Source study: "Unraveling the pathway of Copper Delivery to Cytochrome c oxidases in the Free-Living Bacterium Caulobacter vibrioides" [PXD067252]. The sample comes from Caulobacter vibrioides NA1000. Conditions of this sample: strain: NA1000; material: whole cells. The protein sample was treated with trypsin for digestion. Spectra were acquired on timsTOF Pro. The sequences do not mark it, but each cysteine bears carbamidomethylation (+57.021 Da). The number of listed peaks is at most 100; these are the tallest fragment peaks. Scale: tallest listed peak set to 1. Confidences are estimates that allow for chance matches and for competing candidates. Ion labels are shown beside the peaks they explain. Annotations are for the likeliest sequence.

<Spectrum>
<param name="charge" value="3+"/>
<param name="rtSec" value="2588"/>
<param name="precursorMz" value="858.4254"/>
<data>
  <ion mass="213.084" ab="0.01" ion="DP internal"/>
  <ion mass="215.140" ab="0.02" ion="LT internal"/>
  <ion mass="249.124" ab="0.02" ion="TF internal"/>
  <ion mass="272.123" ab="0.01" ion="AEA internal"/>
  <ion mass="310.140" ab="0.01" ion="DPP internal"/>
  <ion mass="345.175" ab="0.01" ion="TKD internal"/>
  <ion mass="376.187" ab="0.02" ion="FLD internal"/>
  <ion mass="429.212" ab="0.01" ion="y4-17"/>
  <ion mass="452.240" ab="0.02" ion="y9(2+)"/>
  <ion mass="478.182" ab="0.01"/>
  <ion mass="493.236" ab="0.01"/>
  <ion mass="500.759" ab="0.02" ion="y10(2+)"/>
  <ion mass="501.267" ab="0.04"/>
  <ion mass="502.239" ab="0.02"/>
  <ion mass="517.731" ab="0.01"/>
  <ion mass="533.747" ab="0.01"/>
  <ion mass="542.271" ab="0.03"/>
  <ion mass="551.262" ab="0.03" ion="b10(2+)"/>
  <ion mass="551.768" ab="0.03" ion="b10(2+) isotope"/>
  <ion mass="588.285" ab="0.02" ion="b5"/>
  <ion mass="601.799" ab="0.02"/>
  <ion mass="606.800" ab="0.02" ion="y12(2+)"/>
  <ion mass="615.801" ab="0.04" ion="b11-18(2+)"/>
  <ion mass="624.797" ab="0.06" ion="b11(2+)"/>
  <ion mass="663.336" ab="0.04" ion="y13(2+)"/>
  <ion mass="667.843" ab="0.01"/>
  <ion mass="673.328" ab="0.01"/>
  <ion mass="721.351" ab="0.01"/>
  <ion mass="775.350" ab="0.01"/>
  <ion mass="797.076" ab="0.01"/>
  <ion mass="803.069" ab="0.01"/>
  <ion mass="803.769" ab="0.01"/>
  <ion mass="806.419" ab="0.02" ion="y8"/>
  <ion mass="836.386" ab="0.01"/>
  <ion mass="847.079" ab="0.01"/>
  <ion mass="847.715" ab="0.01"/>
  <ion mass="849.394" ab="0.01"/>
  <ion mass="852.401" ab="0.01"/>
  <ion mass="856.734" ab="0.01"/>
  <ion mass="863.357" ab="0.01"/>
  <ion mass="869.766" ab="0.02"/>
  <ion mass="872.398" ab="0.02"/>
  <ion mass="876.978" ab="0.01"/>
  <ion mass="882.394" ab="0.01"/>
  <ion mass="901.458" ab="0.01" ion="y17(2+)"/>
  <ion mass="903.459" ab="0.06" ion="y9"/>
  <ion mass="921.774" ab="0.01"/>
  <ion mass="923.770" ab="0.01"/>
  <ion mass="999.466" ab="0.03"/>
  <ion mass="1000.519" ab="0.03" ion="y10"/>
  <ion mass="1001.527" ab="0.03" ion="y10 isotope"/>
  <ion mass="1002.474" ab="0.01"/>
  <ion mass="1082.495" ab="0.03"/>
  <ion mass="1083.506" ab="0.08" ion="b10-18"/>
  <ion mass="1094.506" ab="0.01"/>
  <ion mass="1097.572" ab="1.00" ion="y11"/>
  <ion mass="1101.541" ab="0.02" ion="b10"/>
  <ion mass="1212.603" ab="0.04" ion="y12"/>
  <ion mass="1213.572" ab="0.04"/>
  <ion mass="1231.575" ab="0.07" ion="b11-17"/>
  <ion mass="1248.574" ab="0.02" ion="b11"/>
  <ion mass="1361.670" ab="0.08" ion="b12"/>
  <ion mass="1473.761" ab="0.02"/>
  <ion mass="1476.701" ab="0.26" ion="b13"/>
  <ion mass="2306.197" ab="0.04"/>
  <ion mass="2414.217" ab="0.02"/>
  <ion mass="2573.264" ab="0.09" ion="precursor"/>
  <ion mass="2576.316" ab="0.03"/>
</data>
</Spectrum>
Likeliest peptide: WGTKDPSDLTFLDPPPAAAFAEAR [fairly high, 90%]
Mods: none | Backbone bonds with an ion: 9 of 23 | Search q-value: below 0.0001 | Stretches of unproven order: W1-D5, P6-S7, D8-T10, A17-R24